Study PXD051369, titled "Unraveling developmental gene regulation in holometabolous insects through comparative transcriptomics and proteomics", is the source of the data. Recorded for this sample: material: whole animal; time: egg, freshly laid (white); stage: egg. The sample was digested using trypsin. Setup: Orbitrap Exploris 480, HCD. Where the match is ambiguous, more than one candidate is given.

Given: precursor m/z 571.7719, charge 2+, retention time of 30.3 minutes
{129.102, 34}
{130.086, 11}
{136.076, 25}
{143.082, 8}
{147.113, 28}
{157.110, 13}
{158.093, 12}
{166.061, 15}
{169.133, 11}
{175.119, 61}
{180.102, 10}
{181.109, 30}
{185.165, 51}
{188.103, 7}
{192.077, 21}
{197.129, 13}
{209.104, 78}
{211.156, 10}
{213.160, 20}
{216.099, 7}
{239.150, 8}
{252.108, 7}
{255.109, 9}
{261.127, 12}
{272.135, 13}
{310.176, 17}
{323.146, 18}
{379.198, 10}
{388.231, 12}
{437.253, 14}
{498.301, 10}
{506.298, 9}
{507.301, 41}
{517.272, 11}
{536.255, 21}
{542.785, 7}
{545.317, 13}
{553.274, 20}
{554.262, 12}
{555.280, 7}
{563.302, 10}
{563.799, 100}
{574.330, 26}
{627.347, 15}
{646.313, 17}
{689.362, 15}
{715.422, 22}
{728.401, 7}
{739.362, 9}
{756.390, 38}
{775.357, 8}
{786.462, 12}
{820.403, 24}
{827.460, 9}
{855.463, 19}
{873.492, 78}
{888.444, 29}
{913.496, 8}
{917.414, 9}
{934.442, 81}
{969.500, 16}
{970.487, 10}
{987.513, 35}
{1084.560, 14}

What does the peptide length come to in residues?
Length: 10 residues.

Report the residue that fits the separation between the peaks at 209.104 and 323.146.
The step is 114.042; asparagine (N) has residue mass 114.043 and matches it.

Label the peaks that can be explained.
y(1)-18 157.110, y(1)-17 158.093, y(1) 175.119, a(2) 181.109, b(2) 209.104, b(3) 323.146, y(9)^2 536.255, y(5) 574.330, y(6) 689.362, y(7) 820.403, y(8)-17 917.414, y(8) 934.442

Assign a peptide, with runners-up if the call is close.
AHNMDSLAQR (99%)
Another precursor seems to contribute: RVIEEEVNR (2+), giving y(3) 388.231, b(4) 498.301, y(4) 517.272, b(5) 627.347, y(5) 646.313, b(6) 756.390, y(6) 775.357, b(7) 855.463, y(7) 888.444, b(8) 969.500, y(8) 987.513